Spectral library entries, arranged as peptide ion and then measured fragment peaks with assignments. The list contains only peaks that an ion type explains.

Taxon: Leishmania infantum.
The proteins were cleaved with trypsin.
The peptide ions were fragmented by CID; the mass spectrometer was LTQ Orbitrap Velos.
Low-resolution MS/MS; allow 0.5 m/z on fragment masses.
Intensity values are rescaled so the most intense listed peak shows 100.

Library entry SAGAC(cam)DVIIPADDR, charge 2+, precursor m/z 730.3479
> (562.28 : 6) [b6]
> (573.25 : 100) [y5]
> (574.20 : 29) [y5 13C]
> (643.30 : 10) [b7-H2O]
> (651.34 : 8) [y12^2]
> (661.32 : 13) [b7]
> (686.41 : 46) [y6]
> (687.42 : 11) [y6 13C]
> (720.95 : 35) [parent-H2O^2]
> (756.46 : 15) [b8-H2O]
> (757.40 : 6) [b8-H2O 13C]
> (774.43 : 16) [b8]
> (775.56 : 10) [b8 13C]
> (799.54 : 33) [y7]
> (800.60 : 12) [y7 13C]
> (869.49 : 23) [b9-H2O]
> (870.48 : 9) [b9-H2O 13C]
> (887.48 : 54) [b9]
> (888.54 : 23) [b9 13C]
> (1013.70 : 8) [y9]
> (1173.60 : 8) [y10]
Est. probability: 0.99